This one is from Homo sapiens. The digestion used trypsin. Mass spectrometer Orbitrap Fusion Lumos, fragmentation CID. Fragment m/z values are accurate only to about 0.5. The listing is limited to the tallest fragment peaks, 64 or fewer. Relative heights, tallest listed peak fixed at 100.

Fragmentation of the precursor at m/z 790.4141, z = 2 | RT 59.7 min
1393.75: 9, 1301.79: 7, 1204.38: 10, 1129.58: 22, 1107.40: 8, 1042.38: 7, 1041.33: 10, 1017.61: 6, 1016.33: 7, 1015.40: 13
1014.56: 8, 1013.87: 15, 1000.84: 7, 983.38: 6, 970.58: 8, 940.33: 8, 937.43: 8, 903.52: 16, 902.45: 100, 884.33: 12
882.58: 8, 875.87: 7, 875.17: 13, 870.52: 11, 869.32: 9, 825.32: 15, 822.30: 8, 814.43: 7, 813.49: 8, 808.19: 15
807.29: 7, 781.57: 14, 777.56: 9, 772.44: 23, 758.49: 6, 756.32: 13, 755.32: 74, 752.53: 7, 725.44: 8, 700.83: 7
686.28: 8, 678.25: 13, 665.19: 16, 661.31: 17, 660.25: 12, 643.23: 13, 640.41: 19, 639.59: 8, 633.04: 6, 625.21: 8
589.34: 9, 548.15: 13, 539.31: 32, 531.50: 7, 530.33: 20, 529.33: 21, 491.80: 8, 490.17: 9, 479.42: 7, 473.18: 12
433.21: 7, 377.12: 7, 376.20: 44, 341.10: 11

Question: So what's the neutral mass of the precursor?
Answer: 1578.814 Da, calculated as (m/z − 1.00728) × 2.

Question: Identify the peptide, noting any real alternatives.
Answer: YSSLNLFDTYK[+229.1629]
Certainty: 99%
Close rivals: none close

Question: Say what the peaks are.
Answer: 376.20 (y1) | 377.12 (y1 13C) | 433.21 (b4-H2O) | 539.31 (y2) | 548.15 (b5-NH3) | 640.41 (y3) | 660.25 (b6-H2O) | 661.31 (b6-NH3) | 678.25 (b6) | 755.32 (y4) | 756.32 (y4 13C) | 781.57 (parent-H2O 2+) | 807.29 (b7-H2O) | 825.32 (b7) | 902.45 (y5) | 903.52 (y5 13C) | 940.33 (b8) | 1015.40 (y6) | 1016.33 (y6 13C) | 1041.33 (b9) | 1042.38 (b9 13C) | 1129.58 (y7) | 1204.38 (b10)